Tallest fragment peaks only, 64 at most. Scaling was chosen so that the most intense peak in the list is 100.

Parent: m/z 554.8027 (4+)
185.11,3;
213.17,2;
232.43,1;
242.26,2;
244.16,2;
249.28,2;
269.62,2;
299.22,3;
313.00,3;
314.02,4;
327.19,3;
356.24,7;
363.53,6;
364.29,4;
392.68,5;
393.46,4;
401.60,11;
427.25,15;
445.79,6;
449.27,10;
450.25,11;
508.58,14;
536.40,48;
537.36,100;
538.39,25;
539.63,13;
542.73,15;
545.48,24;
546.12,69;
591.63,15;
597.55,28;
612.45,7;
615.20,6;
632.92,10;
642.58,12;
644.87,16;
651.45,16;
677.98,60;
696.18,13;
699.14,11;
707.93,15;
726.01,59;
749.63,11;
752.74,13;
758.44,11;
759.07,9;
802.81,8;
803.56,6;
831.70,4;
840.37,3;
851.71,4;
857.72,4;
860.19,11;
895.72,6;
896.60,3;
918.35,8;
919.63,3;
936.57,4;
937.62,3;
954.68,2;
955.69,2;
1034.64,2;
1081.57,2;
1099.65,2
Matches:
- R(+10)SGLNYTILHPGALTNAAGSGK(+8), 99%
Elemental formula: C83[13C]12H156N24[15N]6O30
Bond coverage: 11 of 21
Organism: Staphylococcus aureus
Ions assigned: 597.55 -> b17+++, 651.45 -> y14++ or b12-H2O++, 427.25 -> y5, 707.93 -> y15++, 696.18 -> b13++, 752.74 -> b14++, 642.58 -> y14-H2O++, 860.19 -> b16++, 699.14 -> y15-H2O++, 749.63 -> y16-H2O++, 758.44 -> y16++, 401.60 -> b7++, 449.27 -> y10++ or b8-H2O++, 356.24 -> y4, 612.45 -> y7, 895.72 -> b17++, 299.22 -> y3, 954.68 -> y11, 269.62 -> b5++

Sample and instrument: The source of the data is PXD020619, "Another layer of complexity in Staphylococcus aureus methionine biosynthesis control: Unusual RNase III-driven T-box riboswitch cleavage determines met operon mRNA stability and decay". The sample comes from Staphylococcus aureus subsp. aureus str. Newman. Sample details: strain: Newman; material: cells; medium: chemically defined medium without methionine; treatment: methionine addition after methionine deprivation; dose: 10 mM methionine. Protease for the digest: trypsin. Low-resolution MS/MS; allow 0.5 m/z on fragment masses.